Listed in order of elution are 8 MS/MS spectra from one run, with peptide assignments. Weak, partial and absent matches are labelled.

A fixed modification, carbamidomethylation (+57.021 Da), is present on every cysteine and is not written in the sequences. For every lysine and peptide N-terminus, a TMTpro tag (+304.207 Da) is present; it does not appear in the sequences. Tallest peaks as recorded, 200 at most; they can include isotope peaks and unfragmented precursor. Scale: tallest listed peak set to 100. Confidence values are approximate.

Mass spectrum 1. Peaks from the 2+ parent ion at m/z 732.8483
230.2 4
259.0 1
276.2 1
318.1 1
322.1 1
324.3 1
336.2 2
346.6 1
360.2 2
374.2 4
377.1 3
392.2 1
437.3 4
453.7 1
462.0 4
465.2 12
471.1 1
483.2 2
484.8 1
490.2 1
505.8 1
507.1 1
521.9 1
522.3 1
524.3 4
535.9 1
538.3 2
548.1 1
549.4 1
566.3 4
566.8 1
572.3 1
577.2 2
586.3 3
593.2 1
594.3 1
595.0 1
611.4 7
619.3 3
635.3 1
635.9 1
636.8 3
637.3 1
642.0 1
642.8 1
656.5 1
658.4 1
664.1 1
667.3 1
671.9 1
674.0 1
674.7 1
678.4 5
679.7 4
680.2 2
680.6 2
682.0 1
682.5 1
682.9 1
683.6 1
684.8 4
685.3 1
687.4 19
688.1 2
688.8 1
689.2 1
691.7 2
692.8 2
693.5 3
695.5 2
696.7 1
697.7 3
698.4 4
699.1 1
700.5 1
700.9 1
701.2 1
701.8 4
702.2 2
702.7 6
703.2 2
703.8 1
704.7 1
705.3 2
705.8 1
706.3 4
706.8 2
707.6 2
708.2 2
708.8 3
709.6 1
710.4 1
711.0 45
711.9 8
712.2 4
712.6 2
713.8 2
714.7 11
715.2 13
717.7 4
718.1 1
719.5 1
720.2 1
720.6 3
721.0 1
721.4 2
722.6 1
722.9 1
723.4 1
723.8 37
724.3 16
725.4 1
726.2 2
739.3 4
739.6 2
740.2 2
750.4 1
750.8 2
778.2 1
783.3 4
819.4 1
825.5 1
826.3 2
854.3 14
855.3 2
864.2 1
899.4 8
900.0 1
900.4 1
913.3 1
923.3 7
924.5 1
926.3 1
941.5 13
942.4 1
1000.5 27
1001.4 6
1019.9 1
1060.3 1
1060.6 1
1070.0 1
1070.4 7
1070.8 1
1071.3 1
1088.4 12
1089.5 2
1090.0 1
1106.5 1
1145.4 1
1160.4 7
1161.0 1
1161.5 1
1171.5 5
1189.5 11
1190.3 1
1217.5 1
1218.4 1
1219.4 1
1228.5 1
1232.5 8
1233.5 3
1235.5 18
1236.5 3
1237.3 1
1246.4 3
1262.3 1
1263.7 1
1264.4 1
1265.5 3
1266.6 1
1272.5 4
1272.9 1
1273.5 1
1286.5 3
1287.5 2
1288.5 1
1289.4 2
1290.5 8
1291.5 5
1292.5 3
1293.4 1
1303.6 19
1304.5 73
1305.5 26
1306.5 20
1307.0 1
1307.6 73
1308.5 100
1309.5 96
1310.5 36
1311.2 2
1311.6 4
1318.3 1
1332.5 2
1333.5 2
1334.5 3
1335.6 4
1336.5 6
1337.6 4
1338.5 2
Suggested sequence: CTCGASFTTR
Confidence: confident
PTMs: only the fixed ones; Chemical formula: C53[13C]7H98N16[15N]2O20S2; Monoisotopic mass: 1463.6822 Da; Protein: Large ribosomal subunit protein bL31 (rpmE, A0ABY3WIP3); Taxon: Streptomyces formicae
Explained peaks:
377.1	y3
437.3	a1
465.2	b1
524.3	y4
566.3	b2
611.4	y5
698.4	a3
723.8	precursor-H2O++
739.3	y7
783.3	b4
826.3	a5
854.3	b5
855.3	b5 M+1
899.4	y8
923.3	b6-H2O
941.5	b6
942.4	b6 M+1
1000.5	y9
1001.4	y9 M+1
1070.4	b7-H2O
1088.4	b7
1089.5	b7 M+1
1171.5	b8-H2O
1189.5	b8
1272.5	b9-H2O
1290.5	b9
1291.5	b9 M+1

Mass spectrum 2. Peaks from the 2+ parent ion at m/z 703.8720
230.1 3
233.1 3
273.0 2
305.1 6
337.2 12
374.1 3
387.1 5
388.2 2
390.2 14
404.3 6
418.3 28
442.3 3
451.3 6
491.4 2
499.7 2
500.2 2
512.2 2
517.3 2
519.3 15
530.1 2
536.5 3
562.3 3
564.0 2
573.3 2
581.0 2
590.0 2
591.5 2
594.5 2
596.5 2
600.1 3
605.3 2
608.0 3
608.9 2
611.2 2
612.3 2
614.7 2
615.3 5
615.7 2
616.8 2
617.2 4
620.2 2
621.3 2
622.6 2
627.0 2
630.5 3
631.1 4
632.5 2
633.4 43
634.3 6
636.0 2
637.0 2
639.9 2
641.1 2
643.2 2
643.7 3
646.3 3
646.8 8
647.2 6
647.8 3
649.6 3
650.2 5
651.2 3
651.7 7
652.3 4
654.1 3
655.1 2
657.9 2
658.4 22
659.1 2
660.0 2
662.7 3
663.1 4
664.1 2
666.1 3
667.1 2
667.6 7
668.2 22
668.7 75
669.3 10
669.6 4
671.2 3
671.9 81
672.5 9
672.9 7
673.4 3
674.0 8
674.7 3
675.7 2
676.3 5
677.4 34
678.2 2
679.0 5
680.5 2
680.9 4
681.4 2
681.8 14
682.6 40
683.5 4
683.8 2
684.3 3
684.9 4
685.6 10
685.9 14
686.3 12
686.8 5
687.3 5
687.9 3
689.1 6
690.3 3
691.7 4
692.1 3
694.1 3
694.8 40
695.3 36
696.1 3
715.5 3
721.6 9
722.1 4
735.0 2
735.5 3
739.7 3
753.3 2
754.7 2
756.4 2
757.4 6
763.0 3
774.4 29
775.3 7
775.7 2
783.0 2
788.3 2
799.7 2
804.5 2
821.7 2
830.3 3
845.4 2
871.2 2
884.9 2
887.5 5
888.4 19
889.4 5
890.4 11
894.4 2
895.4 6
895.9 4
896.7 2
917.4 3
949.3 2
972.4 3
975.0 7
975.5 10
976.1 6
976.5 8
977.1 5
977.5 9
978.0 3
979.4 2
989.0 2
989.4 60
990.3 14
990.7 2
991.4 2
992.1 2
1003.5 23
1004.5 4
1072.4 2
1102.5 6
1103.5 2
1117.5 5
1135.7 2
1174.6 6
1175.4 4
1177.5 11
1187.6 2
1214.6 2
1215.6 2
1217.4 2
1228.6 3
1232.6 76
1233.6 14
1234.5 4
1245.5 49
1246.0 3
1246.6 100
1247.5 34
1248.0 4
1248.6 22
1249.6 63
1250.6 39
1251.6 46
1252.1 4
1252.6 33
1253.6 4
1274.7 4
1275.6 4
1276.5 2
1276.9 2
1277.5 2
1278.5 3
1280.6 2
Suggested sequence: LTNPCINDR
Confidence: confident
PTMs: only the fixed ones; Chemical formula: C52[13C]7H100N16[15N]2O19S; Monoisotopic mass: 1405.7308 Da; Protein: Putative secreted tripeptidylaminopeptidase (KY5_0355c, A0A291Q1H4); Taxon: Streptomyces formicae
Explained peaks:
390.2	a1
418.3	b1
491.4	a2
500.2	y4-NH3
519.3	b2
633.4	b3
634.3	b3 M+1
677.4	y5
694.8	precursor-H2O++
774.4	y6
775.3	y6 M+1
888.4	y7
889.4	y7 M+1
890.4	b5
972.4	y8-NH3
975.5	a6
989.4	y8
990.3	y8 M+1
1003.5	b6
1004.5	b6 M+1
1117.5	b7
1232.6	b8
1233.6	b8 M+1

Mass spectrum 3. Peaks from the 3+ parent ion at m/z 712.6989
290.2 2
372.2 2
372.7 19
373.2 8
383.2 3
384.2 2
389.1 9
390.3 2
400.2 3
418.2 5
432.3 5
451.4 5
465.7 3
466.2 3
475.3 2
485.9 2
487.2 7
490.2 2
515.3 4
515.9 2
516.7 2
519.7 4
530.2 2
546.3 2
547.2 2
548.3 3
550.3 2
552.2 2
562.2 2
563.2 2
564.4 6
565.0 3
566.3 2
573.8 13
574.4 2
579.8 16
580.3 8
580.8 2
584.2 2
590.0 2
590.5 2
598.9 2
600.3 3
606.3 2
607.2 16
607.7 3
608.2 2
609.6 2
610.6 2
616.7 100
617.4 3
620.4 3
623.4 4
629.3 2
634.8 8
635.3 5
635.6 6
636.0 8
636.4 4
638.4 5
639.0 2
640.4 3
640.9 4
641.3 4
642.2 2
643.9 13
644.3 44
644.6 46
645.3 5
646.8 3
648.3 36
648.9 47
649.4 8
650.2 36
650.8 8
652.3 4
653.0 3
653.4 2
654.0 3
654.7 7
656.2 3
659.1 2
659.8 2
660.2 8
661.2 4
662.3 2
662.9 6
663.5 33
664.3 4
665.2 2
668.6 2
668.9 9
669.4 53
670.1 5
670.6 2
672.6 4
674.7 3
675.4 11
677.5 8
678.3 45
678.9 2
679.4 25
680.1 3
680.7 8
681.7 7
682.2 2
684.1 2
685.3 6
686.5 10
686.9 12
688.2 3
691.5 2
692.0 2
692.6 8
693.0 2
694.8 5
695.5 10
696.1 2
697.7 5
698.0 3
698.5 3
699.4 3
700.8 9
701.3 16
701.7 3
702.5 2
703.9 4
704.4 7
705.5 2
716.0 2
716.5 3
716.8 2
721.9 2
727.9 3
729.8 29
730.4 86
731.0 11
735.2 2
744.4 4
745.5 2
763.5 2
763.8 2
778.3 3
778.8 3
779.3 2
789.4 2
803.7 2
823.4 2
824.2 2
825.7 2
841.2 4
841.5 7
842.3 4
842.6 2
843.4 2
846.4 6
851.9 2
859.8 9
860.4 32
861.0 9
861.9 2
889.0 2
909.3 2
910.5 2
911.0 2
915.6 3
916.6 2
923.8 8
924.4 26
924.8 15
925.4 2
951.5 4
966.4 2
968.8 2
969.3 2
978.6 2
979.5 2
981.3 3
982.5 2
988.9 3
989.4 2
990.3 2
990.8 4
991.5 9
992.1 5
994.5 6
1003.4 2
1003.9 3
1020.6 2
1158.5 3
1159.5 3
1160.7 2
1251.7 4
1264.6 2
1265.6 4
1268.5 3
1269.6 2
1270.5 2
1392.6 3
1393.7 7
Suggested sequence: ARPDWVEHYPYQTGL
Confidence: likely
Explained peaks:
290.2	y3
372.7	b4++
418.2	y4
573.8	b11+++
579.8	b7++
616.7	b12+++
648.3	b8++
650.2	b13+++
669.4	b14+++
678.3	y6
730.4	b9++
744.4	b4
745.5	b4 M+1
860.4	b11++
924.4	b12++
1392.6	y11

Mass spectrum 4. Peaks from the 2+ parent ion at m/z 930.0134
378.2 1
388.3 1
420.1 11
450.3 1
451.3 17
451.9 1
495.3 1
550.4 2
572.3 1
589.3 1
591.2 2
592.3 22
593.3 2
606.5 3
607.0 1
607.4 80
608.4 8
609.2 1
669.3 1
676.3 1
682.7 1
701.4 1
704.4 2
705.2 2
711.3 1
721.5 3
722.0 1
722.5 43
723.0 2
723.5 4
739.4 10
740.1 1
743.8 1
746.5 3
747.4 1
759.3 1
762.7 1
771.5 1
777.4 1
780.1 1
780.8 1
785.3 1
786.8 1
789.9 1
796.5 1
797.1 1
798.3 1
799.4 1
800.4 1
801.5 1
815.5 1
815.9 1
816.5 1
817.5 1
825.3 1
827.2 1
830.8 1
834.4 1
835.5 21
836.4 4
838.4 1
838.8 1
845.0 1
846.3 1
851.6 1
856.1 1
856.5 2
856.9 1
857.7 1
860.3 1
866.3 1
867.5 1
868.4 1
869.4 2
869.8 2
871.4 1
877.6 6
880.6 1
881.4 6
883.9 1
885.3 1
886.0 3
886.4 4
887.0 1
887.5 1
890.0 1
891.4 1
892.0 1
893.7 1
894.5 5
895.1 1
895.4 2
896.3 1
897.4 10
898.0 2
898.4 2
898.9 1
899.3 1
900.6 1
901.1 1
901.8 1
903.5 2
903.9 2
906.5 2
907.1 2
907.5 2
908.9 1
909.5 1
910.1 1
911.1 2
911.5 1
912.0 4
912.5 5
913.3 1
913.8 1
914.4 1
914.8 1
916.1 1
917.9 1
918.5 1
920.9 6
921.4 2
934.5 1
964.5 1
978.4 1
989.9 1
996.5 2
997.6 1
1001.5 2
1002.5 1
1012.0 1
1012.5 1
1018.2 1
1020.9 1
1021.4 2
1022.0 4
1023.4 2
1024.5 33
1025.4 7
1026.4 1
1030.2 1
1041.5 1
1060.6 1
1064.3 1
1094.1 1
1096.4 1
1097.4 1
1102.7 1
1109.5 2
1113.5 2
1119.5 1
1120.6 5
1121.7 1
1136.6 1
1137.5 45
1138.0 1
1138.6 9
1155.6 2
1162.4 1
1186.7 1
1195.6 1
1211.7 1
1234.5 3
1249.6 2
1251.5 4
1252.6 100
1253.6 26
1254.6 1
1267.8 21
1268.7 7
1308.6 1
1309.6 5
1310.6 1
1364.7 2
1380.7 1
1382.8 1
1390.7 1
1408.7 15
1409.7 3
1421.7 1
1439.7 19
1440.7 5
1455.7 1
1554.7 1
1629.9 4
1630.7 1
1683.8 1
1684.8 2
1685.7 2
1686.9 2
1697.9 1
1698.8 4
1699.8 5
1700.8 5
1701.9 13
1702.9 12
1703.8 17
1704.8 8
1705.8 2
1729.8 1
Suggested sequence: DGDFWVLN(+0.98)GVK
Confidence: confident
PTMs: deamidation on N8; Chemical formula: C74[13C]14H133N15[15N]4O24; Monoisotopic mass: 1858.0122 Da
Explained peaks:
420.1	b1
451.3	y1
550.4	y2
592.3	b3
593.3	b3 M+1
607.4	y3
608.4	y3 M+1
704.4	y4-H2O
721.5	b4-H2O
722.5	y4
739.4	b4
835.5	y5
836.4	y5 M+1
897.4	a5
920.9	precursor-H2O++
1024.5	b6
1025.4	b6 M+1
1137.5	b7
1234.5	b8-H2O
1252.6	b8
1253.6	b8 M+1
1267.8	y8
1268.7	y8 M+1
1309.6	b9
1310.6	b9 M+1
1408.7	b10
1409.7	b10 M+1
1439.7	y10
1440.7	y10 M+1

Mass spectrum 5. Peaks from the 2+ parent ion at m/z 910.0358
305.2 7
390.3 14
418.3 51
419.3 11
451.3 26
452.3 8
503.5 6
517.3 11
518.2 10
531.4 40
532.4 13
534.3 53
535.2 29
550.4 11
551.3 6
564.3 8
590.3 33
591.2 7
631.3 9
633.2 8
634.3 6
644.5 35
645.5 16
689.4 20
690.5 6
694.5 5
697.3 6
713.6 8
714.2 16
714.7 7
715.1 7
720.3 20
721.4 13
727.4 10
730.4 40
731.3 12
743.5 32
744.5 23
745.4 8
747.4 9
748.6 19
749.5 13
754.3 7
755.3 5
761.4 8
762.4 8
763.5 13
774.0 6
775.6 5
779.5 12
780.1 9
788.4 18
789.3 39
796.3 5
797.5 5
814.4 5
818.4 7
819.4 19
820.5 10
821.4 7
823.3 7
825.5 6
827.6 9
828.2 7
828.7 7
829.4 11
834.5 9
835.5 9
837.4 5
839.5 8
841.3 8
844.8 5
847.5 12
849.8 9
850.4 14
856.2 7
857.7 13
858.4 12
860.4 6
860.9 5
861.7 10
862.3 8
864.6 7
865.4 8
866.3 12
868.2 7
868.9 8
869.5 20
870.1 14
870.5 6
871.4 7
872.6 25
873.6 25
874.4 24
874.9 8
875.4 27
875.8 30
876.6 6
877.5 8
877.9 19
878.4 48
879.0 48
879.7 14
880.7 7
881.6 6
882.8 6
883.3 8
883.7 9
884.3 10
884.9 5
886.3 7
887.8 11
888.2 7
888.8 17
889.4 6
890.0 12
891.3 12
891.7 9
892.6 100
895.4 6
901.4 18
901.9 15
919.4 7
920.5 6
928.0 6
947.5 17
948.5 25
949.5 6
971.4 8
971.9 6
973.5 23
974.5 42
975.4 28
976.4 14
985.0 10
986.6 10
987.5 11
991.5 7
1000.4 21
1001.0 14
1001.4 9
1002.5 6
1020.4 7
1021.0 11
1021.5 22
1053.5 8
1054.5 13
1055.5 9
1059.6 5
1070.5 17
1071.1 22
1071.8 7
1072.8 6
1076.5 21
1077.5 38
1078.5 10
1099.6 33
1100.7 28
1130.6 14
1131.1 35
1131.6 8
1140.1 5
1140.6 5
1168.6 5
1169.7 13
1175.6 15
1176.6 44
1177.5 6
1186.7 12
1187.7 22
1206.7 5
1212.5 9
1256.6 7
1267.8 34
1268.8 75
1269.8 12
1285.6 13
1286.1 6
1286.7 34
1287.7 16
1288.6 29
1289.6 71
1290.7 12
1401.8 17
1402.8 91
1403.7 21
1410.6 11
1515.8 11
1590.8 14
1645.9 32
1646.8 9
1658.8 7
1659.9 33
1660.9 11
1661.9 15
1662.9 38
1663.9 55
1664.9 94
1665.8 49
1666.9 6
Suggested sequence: LILVENLSVPFDR
Confidence: confident
PTMs: only the fixed ones; Chemical formula: C78[13C]7H140N18[15N]2O23; Monoisotopic mass: 1818.0576 Da; Protein: D-inositol 3-phosphate glycosyltransferase (KY5_0165c, A0A291Q0Y9); Taxon: Streptomyces formicae
Explained peaks:
390.3	a1
418.3	b1
419.3	b1 M+1
503.5	a2
517.3	y4-NH3
531.4	b2
532.4	b2 M+1
534.3	y4
633.2	y5
644.5	b3
645.5	b3 M+1
720.3	y6
743.5	b4
872.6	b5
947.5	y8
986.6	b6
1059.6	y9-NH3
1076.5	y9
1099.6	b7
1100.7	b7 M+1
1169.7	b8-NH3
1175.6	y10
1186.7	b8
1268.8	b9-NH3
1269.8	b9-NH3 M+1
1288.6	y11
1401.8	y12

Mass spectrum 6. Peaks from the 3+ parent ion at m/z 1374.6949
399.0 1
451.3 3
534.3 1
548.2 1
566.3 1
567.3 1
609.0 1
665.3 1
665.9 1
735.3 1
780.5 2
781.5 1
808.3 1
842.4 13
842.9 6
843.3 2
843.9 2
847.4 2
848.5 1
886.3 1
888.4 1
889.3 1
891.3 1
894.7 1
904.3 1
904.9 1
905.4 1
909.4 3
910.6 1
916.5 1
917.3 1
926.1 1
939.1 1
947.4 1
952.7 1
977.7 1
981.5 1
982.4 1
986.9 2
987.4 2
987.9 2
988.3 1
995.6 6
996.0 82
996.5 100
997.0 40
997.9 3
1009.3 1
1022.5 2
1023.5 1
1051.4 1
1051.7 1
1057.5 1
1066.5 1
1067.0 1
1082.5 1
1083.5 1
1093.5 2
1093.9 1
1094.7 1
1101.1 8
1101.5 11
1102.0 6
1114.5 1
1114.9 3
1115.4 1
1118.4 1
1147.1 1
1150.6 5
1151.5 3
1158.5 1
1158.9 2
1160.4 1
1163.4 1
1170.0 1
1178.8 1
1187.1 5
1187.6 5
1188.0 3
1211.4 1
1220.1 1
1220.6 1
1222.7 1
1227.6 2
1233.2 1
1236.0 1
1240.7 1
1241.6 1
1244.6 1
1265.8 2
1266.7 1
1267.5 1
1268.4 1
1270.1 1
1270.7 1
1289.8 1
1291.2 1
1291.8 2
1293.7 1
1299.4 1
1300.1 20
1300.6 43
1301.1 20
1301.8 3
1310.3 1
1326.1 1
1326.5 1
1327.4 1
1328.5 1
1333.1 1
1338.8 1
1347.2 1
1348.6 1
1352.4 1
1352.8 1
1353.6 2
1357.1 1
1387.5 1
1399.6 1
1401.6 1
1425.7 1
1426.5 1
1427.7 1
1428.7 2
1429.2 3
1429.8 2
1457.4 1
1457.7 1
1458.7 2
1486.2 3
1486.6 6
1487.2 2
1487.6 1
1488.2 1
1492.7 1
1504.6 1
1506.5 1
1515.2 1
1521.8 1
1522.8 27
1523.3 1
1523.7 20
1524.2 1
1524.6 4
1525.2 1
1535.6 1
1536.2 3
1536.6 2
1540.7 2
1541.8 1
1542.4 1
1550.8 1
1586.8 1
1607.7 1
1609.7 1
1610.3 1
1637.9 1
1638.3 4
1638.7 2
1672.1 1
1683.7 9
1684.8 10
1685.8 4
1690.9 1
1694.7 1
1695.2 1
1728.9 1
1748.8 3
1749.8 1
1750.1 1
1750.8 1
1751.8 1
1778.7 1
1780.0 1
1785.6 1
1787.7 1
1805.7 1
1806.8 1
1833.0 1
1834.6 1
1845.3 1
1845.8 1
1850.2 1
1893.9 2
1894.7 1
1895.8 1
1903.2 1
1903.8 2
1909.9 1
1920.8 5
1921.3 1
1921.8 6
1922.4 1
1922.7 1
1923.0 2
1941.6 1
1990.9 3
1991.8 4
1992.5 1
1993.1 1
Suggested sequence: QDWLGFVDSGLPEGDPLPPLPEGCFALEDVDK isolated at M+1
Confidence: confident
PTMs: only the fixed ones; Chemical formula: C175[13C]14H284N38[15N]4O58S; Monoisotopic mass: 4120.0636 Da; Protein: Mycothiol S-conjugate amidase (mca, A0A291QET8); Taxon: Streptomyces formicae
Explained peaks:
451.3	y1
842.4	y12++
909.4	y5
910.6	y5 M+1
996.5	y15++
1022.5	y6
1023.5	y6 M+1
1101.5	y17++
1150.6	b7
1151.5	b7 M+1
1187.1	y19++
1300.6	y21++
1486.2	y25++
1522.8	b11
1683.7	y12
1748.8	b13
1749.8	b13 M+1
1920.8	b15
1990.9	y15
1991.8	y15 M+1

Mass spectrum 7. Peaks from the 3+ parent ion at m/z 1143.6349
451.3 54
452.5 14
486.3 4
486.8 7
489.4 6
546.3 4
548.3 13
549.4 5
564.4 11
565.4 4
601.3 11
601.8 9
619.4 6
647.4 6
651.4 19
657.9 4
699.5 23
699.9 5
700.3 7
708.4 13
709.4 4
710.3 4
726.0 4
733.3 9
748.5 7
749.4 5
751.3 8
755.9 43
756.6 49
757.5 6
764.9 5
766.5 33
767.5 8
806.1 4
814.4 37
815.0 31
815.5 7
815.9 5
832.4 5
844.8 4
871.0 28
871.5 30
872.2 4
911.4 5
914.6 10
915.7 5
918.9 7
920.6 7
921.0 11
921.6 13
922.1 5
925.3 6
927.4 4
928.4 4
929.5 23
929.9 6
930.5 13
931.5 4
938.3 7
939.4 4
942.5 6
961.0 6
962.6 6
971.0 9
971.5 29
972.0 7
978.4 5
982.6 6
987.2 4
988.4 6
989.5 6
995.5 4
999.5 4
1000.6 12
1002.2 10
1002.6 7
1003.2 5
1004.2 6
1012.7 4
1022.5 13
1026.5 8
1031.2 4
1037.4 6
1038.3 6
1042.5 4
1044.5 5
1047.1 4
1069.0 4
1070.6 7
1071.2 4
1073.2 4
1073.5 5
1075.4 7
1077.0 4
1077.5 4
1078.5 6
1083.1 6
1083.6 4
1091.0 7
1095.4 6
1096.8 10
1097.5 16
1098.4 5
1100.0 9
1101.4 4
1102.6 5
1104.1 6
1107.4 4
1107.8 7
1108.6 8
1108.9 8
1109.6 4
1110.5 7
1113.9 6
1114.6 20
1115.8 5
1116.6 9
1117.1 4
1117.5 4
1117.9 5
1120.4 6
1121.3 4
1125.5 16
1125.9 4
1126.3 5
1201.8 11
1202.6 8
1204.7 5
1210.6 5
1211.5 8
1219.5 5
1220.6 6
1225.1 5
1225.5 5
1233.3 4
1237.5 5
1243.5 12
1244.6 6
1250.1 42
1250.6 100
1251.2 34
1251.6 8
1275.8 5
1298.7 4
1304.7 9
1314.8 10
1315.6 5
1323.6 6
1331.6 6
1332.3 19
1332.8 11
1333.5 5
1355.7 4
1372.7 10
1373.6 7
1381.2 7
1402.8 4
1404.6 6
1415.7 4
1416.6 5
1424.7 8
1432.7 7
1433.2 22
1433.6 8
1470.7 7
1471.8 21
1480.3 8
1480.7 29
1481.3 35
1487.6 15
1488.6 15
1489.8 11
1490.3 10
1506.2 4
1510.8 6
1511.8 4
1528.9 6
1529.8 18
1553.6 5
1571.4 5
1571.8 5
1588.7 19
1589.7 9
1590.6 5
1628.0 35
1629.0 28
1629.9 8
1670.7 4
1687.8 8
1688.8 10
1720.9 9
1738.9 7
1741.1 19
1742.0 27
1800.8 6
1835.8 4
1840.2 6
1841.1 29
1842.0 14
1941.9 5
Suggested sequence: AIGTPAVGMVLTLVIVTDEENAYDSLK isolated at M+1
Confidence: confident
PTMs: only the fixed ones; Chemical formula: C141[13C]14H257N31[15N]4O48S; Monoisotopic mass: 3426.8817 Da; Protein: OpcA, an allosteric effector of glucose-6-phosphate dehydrogenase, actinobacterial (KY5_1862, A0A291Q515); Taxon: Streptomyces formicae
Explained peaks:
451.3	y1
452.5	y1 M+1
489.4	b2
546.3	b3
564.4	y2
565.4	y2 M+1
647.4	b4
651.4	y3
755.9	b13-H2O++
766.5	y4
767.5	y4 M+1
814.4	b14++
871.0	b15++
914.6	b7
915.7	b7 M+1
921.0	b16++
929.5	y5
971.0	b17++
971.5	b8
1000.6	y6
1097.5	y7-NH3
1098.4	y7-NH3 M+1
1102.6	b9
1114.6	y7
1115.8	y7 M+1
1201.8	b10
1202.6	b10 M+1
1243.5	y8
1244.6	y8 M+1
1250.6	b22++
1314.8	b11
1315.6	b11 M+1
1372.7	y9
1373.6	y9 M+1
1480.3	b26-H2O++
1487.6	y10
1488.6	y10 M+1
1528.9	b13
1588.7	y11
1589.7	y11 M+1
1628.0	b14
1629.0	b14 M+1
1687.8	y12
1688.8	y12 M+1
1741.1	b15
1800.8	y13

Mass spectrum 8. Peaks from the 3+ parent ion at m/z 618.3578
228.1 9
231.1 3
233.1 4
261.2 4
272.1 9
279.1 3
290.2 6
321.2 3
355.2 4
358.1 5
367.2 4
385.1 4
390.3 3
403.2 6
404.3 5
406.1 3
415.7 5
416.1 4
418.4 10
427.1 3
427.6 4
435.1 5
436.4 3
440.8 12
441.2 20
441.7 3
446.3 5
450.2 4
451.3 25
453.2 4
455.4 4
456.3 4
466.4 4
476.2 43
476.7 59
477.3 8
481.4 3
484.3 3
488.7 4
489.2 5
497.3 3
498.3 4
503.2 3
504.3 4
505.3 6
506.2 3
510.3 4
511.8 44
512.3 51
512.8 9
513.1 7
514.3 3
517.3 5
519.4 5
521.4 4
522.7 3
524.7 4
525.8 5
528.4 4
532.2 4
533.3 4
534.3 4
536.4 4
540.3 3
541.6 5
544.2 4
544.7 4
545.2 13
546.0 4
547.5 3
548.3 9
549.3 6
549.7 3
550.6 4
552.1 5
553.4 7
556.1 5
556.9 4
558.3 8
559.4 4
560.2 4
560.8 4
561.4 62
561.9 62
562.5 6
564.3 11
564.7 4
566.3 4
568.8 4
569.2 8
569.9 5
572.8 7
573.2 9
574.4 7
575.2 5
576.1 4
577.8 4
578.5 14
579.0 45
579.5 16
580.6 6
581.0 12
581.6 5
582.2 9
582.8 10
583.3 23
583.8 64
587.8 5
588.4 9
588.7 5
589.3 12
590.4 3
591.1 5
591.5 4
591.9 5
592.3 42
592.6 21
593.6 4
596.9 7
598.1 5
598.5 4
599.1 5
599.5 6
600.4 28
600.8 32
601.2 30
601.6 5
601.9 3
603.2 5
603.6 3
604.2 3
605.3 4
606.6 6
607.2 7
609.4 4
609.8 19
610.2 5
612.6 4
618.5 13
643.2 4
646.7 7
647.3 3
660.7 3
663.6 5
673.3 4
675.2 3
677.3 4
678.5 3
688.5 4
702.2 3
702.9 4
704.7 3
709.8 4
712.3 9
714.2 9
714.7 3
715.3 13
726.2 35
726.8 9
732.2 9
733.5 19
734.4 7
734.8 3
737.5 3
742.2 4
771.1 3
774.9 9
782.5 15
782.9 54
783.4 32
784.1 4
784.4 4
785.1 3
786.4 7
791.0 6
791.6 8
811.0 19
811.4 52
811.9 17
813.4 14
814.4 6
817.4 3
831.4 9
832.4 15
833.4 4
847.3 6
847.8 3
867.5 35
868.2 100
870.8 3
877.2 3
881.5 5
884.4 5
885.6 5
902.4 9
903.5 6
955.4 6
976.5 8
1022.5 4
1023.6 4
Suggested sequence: TITLFAAVDDVLGLT
Confidence: probable
PTMs: only the fixed ones; Chemical formula: C79[13C]7H142N16[15N]2O26; Monoisotopic mass: 1852.0518 Da; Protein: Uncharacterized protein (KY5_6407c, A0A291QJ05); Taxon: Streptomyces formicae
Explained peaks:
233.1	y2
272.1	y3-H2O
290.2	y3
512.3	b7++
519.4	b2
561.4	b8++
592.3	a3
726.2	b11++
732.2	y7
733.5	b4
734.4	b4 M+1
782.9	b12++
811.4	b13++
831.4	y8
867.5	b14++
902.4	y9
903.5	y9 M+1

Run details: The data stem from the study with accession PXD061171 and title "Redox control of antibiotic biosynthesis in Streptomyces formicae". Organism: Streptomyces formicae. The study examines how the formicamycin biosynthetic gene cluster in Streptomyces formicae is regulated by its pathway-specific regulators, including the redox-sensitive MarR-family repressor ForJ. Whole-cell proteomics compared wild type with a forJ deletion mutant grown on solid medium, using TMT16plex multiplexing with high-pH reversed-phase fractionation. Sample conditions: material: whole-cell biomass; medium: SFM agar; time: 5 days growth. The peptides result from digestion with trypsin. Recorded with CID fragmentation (instrument: Orbitrap Eclipse). Fragment m/z values are accurate only to about 0.5.